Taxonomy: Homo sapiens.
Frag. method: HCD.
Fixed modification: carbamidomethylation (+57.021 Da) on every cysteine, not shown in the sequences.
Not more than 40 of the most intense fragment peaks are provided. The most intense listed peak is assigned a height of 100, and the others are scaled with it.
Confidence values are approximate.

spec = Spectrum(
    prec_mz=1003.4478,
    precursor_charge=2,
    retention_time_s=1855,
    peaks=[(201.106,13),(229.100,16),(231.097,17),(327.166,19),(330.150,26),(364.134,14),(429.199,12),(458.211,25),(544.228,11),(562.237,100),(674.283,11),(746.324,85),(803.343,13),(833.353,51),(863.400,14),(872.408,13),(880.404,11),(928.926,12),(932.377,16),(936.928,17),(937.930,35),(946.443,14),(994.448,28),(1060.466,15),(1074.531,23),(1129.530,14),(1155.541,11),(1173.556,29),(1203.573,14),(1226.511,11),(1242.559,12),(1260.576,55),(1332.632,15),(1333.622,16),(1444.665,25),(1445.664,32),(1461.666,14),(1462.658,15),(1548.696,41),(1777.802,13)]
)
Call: MPTQSEEEKLSPSPTTED (prob. 99%)
Monoisotopic mass: 2004.8834 Da
Intensity explained: 94%
Backbone bonds with an ion: 15 of 17
Taxon: Homo sapiens
Annotation: a2 = 201.106; b2 = 229.100; internal-TE = 231.097; internal-PTQ = 327.166; b3 = 330.150; y3 = 364.134; internal-PTTE = 429.199; b4 = 458.211; y5-H2O = 544.228; y5 = 562.237; b6 = 674.283; y7 = 746.324; y8 = 833.353; b16-H2O^2+ = 863.400; b16^2+ = 872.408; y16-H2O^2+ = 880.404; y17-H2O^2+ = 928.926; b8 = 932.377; b17^2+ = 936.928; y17^2+ = 937.930; y9 = 946.443; precursor-H2O^2+ = 994.448; b9 = 1060.466; y10 = 1074.531; b10-H2O = 1155.541; b10 = 1173.556; y11 = 1203.573; b11-H2O = 1242.559; b11 = 1260.576; y12 = 1332.632; b13 = 1444.665; b13 iso1 = 1445.664; y13 = 1461.666; y13 iso1 = 1462.658; y14 = 1548.696; y16 = 1777.802